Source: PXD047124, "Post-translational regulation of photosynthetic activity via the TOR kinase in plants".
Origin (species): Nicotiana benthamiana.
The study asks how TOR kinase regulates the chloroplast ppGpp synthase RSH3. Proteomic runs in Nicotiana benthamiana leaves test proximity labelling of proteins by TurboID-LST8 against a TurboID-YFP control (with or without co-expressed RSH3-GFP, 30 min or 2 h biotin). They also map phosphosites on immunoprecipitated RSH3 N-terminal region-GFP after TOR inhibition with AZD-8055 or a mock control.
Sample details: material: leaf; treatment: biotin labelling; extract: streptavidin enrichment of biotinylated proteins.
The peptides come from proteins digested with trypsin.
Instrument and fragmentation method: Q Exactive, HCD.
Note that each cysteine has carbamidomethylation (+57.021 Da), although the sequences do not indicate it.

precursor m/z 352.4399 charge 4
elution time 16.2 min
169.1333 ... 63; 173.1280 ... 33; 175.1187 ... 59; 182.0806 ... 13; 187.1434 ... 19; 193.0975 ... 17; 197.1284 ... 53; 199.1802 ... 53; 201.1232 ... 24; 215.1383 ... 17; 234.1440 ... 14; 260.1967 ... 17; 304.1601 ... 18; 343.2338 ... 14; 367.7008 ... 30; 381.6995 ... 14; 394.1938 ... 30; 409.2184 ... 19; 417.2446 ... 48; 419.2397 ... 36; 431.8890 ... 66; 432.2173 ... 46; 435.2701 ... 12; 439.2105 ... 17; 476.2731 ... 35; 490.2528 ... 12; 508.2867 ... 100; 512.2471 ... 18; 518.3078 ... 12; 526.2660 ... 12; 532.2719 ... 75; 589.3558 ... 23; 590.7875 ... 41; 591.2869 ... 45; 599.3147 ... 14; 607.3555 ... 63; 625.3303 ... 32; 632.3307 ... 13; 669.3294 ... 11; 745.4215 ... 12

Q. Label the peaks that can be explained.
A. y4 at 532.27 | y10+++ at 431.89 | y1 at 175.12 | a2 at 199.18 | y3 at 417.24 | y9++ 13C at 591.29 | y9++ at 590.79 | y9+++ at 394.19 | internal-ERPE at 512.25 | y2 at 304.16 | y7-H2O++ at 439.21 | y8++ at 526.27 | y5 at 669.33

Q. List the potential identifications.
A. LLERPEHDLER
Conf.: firm

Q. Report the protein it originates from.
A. non-specific serine/threonine protein kinase (LOC104245143, A0A1U7Y7C5, Nicotiana sylvestris), residues 154 to 164; it is shared, with other genes numbering 2.